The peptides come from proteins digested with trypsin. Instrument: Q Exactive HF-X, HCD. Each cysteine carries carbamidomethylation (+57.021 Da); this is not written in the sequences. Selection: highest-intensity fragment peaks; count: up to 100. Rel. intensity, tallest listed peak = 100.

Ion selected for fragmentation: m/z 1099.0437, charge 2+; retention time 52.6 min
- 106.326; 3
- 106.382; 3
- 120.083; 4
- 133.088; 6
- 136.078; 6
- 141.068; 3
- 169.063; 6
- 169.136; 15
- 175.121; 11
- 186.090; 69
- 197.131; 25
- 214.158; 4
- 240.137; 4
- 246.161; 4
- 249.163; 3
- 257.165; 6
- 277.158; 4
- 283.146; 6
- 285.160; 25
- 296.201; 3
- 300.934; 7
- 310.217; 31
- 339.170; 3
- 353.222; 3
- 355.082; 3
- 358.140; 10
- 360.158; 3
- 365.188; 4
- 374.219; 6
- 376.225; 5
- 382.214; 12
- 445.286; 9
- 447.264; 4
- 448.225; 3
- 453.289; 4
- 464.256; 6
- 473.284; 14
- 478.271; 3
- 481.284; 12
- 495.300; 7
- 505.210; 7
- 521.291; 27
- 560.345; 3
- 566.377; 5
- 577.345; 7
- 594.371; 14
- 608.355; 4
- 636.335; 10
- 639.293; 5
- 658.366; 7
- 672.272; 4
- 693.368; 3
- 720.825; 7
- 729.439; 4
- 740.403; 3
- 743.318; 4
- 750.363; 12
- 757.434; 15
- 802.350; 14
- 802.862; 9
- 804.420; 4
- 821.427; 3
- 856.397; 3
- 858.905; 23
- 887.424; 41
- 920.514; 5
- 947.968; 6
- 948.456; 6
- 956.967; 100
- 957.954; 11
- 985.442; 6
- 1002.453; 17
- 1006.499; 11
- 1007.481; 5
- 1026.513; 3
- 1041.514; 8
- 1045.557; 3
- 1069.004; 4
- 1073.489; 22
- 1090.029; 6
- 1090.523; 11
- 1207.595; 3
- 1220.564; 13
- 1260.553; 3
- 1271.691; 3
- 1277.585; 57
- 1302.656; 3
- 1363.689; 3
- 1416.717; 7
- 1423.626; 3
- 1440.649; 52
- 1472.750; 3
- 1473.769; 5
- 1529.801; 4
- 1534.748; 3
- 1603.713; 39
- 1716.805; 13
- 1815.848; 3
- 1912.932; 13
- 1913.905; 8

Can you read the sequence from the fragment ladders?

Neutral precursor mass: 2196.073 Da, from m/z 1099.0437 at charge 2+.

y series, reading in from the C-terminus, initial value water plus a proton (19.018):
y1 175.121: +156.103 = R
y2 246.161: +71.040 = A
y3 374.219: +128.058 = Q
y4 521.291: +147.072 = F
y6 750.363: +229.072 = a gap that fits D + N (order open)
y7 887.424: +137.061 = H
y8 1002.453: +115.029 = D
y9 1073.489: +71.036 = A
y10 1220.564: +147.075 = F
y11 1277.585: +57.021 = G
y12 1440.649: +163.064 = Y
y13 1603.713: +163.064 = Y
y14 1716.805: +113.092 = L/I
y16 1912.932: +196.127 = a gap that fits P + V (order open)
Last y ion to whole peptide (MH+): 284.15 = a gap that fits Q + R (order open)

b-ion series, N-terminus onward, starting at 1.007 (a proton):
b2 186.090: +185.083 = a gap that fits A + N, or G + Q (order open)
b3 285.160: +99.070 = V
b4 382.214: +97.054 = P
b5 481.284: +99.070 = V
b6 594.371: +113.087 = L/I
b7 757.434: +163.063 = Y

Together the steps give [gap 185.083]VPVLYYGFADH[gap 229.072]FQAR, with each open stretch written as its mass. Each L may be isoleucine.

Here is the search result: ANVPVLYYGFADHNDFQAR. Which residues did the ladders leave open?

185.083: AN, 185.080 by calculation
229.072: ND, 229.070 by calculation
Whole peptide: calculated 2196.039 Da, measured 2196.073.

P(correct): 99%
Annotated peaks: immonium F (120.083) | immonium Y (136.078) | b2-NH3 (169.063) | int VP-CO (169.136) | y1 (175.121) | b2 (186.090) | int VP (197.131) | y2 (246.161) | int LY-CO (249.163) | a3 (257.165) | int LY (277.158) | b3 (285.160) | int VPV (296.201) | int PVL (310.217) | b4-NH3 (365.188) | y3 (374.219) | int VLY (376.225) | b4 (382.214) | a5 (453.289) | b5-NH3 (464.256) | int PVLY (473.284) | b5 (481.284) | int NDFQ (505.210) | y4 (521.291) | a6 (566.377) | b6-NH3 (577.345) | b6 (594.371) | y11 2+ (639.293) | int PVLYYG (693.368) | y12 2+ (720.825) | a7 (729.439) | b7-NH3 (740.403) | y6 (750.363) | b7 (757.434) | y14 2+ (858.905) | y7 (887.424) | y16-H2O 2+ (947.968) | y16-NH3 2+ (948.456) | y16 2+ (956.967) | y8 (1002.453) | y17 2+ (1006.499) | y9 (1073.489) | prec-H2O 2+ (1090.029) | prec-NH3 2+ (1090.523) | y10 (1220.564) | y11-NH3 (1260.553) | y11 (1277.585) | y12-NH3 (1423.626) | y12 (1440.649) | y13 (1603.713) | y14 (1716.805) | y16 (1912.932)